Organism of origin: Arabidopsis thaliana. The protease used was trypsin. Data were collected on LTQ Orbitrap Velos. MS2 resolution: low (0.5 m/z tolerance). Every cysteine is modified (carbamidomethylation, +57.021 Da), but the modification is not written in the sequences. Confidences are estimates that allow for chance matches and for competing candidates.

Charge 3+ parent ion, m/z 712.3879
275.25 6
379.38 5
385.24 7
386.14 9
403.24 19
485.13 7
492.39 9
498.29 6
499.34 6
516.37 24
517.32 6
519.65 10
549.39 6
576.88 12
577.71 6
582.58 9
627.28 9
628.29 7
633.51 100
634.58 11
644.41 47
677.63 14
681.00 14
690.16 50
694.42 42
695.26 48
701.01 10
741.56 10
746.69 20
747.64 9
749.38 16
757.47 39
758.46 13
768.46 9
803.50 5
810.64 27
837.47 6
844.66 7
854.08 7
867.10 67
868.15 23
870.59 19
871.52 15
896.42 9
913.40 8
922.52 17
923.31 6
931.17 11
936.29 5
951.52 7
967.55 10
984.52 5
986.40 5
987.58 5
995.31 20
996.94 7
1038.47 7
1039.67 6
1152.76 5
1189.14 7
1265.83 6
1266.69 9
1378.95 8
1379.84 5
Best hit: YQS[Formyl]TLQFAANLLLQIQQK (uncertain) / YQST[Formyl]LQFAANLLLQIQQK (outside chance) / [Formyl]-YQSTLQFAANLLLQIQQK (outside chance)
Observed mass: 2134.142 Da
Ion assignments under the best match: b11²⁺ = 633.51, b15²⁺ = 867.10, b12²⁺ = 690.16, y5 = 644.41, y6 = 757.47, b14²⁺ = 810.64, y4 = 516.37, b17²⁺ = 995.31, b13²⁺ = 746.69, y3 = 403.24, y7 = 870.59, b6 = 749.38, b12-H2O²⁺ = 681.00, y6+i = 758.46, b10²⁺ = 576.88, b16²⁺ = 931.17, b9²⁺ = 519.65, b8 = 967.55, b7 = 896.42, y8²⁺ = 492.39, y5-NH3 = 627.28, y3-NH3 = 386.14, y3-H2O = 385.24, b9 = 1038.47, y2 = 275.25, y4+i = 517.32, y4-NH3 = 499.34, y9²⁺ = 549.39, y4-H2O = 498.29